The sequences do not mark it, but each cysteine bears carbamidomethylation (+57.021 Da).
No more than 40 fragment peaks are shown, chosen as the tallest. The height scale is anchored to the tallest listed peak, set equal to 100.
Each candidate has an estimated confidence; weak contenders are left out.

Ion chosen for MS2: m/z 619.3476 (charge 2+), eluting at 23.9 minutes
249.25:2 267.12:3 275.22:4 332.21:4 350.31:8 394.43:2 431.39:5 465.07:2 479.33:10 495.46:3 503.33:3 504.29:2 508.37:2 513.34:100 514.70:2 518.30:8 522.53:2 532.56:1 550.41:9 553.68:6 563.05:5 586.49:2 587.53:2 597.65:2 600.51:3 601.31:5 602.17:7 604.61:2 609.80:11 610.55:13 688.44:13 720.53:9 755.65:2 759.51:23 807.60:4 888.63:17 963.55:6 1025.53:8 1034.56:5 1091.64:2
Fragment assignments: 513.34 is y11 2+, 759.51 is y9, 888.63 is y10, 688.44 is y8, 610.55 is parent-H2O 2+, 479.33 is b4, 720.53 is b7, 550.41 is b5, 1025.53 is y11, 518.30 is y6, 350.31 is b3, 963.55 is b10, 431.39 is y5, 563.05 is y12 2+, 1034.56 is b11, 275.22 is y3, 807.60 is b8, 332.21 is b3-H2O, 600.51 is y7-NH3, 1091.64 is b12
Match: IVHEAAVSGVAGK
How sure: near certain, 99%
Formula: C54H92N16O17 | Precursor mass error: -1.6 ppm | Share of listed intensity explained: 81% | Cleavages seen: 10 of 12 | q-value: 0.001 | From protein: Dihydropicolinate synthase (pRL120776, Q1M341) | Location: 66-78 | Species: Rhizobium johnstonii | Order not fixed by the main ion series: A6-V7, G9-V10

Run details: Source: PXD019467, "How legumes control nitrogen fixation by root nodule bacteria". Sample organism: Rhizobium johnstonii 3841. The study compares the proteome of Rhizobium leguminosarum bv. viciae 3841 bacteroids isolated from pea root nodules with free-living cells, to support building a core metabolic model of bacteroid metabolism. Unlabelled bacteroids were mixed with 15N-labelled free-living cells in equal protein amounts (three replicates), separated by SDS-PAGE into gel slices, and each slice was analysed by LC-MS/MS. Sample conditions: strain: 3841; material: bacterial cells (nodule bacteroids mixed with free-living cells); mix: unlabelled pea nodule bacteroids vs 15N-labelled free-living cells (AMS with succinate). The sample was digested using trypsin. Run on LTQ Orbitrap, fragmented with CID. Fragment tolerance: 0.5 m/z.